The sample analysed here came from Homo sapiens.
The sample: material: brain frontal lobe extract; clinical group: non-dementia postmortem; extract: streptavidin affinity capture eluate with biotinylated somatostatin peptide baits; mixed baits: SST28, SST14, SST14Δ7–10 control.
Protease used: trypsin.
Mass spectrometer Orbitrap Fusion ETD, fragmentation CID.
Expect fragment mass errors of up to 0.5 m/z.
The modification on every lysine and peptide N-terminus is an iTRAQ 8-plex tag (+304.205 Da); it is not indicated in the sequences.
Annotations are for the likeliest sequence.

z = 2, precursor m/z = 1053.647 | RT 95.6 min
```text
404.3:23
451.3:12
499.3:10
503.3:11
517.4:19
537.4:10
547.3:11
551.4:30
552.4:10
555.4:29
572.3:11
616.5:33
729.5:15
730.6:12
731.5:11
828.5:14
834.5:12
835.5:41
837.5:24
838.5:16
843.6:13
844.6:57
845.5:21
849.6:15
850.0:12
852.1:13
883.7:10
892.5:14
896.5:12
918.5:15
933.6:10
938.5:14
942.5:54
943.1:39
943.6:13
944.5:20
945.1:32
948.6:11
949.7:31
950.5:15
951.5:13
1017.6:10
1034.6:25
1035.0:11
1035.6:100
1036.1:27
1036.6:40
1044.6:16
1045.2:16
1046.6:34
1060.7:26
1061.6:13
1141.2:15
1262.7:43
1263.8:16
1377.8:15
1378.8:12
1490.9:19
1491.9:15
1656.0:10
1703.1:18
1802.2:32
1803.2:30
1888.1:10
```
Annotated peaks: y1 +K (451.3) | y2 +K (883.7) | y3 +Y (1046.6) | y5 +TD (1262.7) | y6 +D (1377.8) | y7 +L (1490.9) | y9 +LV (1703.1) | y9 2+ (852.1) | b1 +V (404.3) | b2 +L (517.4) | b3 +V (616.5) | b4 +L (729.5) | b5 +D (844.6) | b7 +TD (1060.7) | b9 +YK (1656.0) | b9 2+ (828.5) | b2-H2O (499.3) | parent-H2O 2+ (1044.6) | b5 isotope (845.5) | b7 isotope (1061.6) | y5 isotope (1263.8) | y6 isotope (1378.8) | y7 isotope (1491.9)
Best hit: VLVLDTDYKK
Probability correct: 0.99
Not ruled out: none
Modifications: only the fixed ones | Molecular formula: C76[13C]21H164N21[15N]3O26 | Share of listed intensity explained: 35% | Bonds covered: 8 of 9 | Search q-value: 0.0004 | Protein: Beta-lactoglobulin (LGB, P02754) | Protein positions: 108-117 | Organism: Bos taurus | Observed mass: 2105.279 Da